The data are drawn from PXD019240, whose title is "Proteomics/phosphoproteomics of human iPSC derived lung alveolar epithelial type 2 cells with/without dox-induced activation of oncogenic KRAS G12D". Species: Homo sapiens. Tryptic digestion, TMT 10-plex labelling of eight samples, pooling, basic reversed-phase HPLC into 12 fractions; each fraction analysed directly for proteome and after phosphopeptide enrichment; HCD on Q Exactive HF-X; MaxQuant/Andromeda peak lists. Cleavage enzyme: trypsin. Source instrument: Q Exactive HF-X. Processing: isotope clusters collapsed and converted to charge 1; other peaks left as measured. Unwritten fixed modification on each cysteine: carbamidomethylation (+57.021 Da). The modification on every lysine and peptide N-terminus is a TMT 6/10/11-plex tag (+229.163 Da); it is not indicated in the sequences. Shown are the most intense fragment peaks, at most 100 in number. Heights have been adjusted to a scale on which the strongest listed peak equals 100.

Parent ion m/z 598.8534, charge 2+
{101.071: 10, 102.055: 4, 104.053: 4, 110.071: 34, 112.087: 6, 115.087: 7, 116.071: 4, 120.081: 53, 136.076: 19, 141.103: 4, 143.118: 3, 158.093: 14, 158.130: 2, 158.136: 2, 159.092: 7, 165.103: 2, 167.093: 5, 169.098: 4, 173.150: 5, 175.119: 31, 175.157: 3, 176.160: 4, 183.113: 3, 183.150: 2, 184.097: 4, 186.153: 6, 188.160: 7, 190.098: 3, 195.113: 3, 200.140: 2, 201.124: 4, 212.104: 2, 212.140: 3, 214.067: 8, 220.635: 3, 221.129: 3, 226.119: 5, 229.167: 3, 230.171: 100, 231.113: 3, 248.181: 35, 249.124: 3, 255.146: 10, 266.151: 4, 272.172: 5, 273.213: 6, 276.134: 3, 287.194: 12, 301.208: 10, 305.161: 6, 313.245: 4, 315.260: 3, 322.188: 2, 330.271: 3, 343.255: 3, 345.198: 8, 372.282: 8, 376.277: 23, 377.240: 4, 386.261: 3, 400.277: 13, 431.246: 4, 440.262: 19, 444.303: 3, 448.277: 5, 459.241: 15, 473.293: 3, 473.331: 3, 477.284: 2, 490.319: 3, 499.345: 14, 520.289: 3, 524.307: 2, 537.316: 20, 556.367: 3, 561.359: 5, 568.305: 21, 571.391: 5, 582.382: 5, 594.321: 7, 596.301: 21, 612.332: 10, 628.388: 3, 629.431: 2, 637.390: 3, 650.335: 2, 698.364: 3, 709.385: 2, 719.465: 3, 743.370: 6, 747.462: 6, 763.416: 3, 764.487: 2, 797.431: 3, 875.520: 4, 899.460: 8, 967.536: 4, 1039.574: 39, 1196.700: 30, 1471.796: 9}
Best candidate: GIVTFQFR
Match confidence: probable
Modified residues: only the fixed ones | Formula: C54[13C]4H90N13[15N]O13 | Calculated monoisotopic mass: 1195.6916 Da | Precursor mass error: +0.5 ppm | Matched intensity: 37% | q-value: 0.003 | Protein: Alpha-1,3-mannosyl-glycoprotein 2-beta-N-acetylglucosaminyltransferase (MGAT1, P26572) | Location: 418-425 | Precursor neutral mass: 1195.692 Da | Stretches of unproven order: T4-F5
Matched peaks: 175.12 y1, 322.19 y2, 698.36 y5, 797.43 y6, 287.19 b1, 400.28 b2, 499.35 b3, 747.46 b5, 875.52 b6, 158.09 y1-NH3, 305.16 y2-NH3, 582.38 b4-H2O, 372.28 a2, 719.47 a5, 1196.70 p, 101.07 immonium Q, 112.09 immonium R-NH3, 120.08 immonium F, 230.17 tag ion